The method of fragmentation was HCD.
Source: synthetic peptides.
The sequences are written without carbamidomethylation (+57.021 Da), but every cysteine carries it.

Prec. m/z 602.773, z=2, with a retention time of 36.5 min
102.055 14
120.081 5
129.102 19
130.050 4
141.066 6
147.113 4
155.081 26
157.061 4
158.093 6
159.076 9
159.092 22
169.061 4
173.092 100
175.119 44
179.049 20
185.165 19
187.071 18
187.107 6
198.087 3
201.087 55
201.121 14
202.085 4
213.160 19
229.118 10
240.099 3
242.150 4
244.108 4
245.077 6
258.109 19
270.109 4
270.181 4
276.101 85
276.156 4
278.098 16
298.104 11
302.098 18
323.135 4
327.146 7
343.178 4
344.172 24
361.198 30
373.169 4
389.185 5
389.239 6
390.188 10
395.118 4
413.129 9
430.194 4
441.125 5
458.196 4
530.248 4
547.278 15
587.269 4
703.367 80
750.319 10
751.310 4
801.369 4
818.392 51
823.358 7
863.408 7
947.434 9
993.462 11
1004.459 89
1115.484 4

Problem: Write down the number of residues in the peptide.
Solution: Number of residues: 10.

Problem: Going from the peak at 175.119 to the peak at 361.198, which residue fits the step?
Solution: Observed 186.079, residue mass 186.079, matched to tryptophan (W).

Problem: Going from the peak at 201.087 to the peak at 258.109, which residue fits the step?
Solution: It works out to 57.022, which fits glycine (G) (residue mass 57.021).

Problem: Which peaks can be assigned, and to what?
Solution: 173.092 is a2; 1004.459 is y8; 703.367 is y5; 201.087 is b2; 818.392 is y6; 175.119 is y1; 361.198 is y2; 344.172 is y2-NH3; 159.092 is Imm-W; 258.109 is b3; 302.098 is int. GED; 187.071 is int. EG; 547.278 is y3; 102.055 is Imm-E; 947.434 is y7; 159.076 is int. EG-CO; 245.077 is int. ED; 158.093 is y1-NH3; 343.178 is int. VGW; 587.269 is y4-NH3; 1115.484 is y9-H2O; 169.061 is int. EG-H2O; 373.169 is int. WW; 530.248 is y3-NH3; 244.108 is int. GW; 801.369 is y6-NH3; 240.099 is b3-H2O

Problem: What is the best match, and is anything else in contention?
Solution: AEGEDVGWWR (prob. 99%)

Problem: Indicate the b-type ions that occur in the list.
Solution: b2 and b3.

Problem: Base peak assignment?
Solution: mz=173.092; ion=a2; description=the first 2 residues (AE), charge 1+, minus CO

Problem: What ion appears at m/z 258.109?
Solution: The ion observed at m/z 258.109 is b3. It represents the first 3 residues (AEG), charge 1+.

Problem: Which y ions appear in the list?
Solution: y1, y2, y3, y5, y6, y7 and y8.